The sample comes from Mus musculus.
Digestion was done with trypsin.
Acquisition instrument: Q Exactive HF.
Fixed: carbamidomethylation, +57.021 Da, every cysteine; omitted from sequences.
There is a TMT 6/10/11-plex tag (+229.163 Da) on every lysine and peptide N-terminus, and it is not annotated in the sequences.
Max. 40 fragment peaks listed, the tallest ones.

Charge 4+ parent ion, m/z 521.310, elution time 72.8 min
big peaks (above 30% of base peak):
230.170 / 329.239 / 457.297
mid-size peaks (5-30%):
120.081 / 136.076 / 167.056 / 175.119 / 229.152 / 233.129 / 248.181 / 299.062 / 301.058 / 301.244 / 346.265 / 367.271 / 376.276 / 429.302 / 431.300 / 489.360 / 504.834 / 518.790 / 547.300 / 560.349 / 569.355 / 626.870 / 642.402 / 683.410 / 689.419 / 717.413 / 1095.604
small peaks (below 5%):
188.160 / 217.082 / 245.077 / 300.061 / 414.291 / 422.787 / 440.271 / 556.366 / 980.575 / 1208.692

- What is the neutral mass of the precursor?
  Using (m/z − 1.00728) × 4, the mass is 2081.211 Da.

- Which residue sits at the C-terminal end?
  The residue is lysine (K).

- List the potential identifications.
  {"VQPYLDEFQKK": "secure"}

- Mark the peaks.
  * 376.276 = y1
* 367.271 = y2++
* 431.300 = y3++
* 504.834 = y4++
* 569.355 = y5++
* 626.870 = y6++
* 683.410 = y7++
* 329.239 = b1
* 457.297 = b2
* 717.413 = b4
* 422.787 = y3-NH3++
* 560.349 = y5-H2O++
* 440.271 = b2-NH3
* 301.244 = a1
* 429.302 = a2
* 689.419 = a4
* 217.082 = DE-CO internal
* 245.077 = DE internal
* 120.081 = Imm-F
* 136.076 = Imm-Y
* 230.170 = whole tag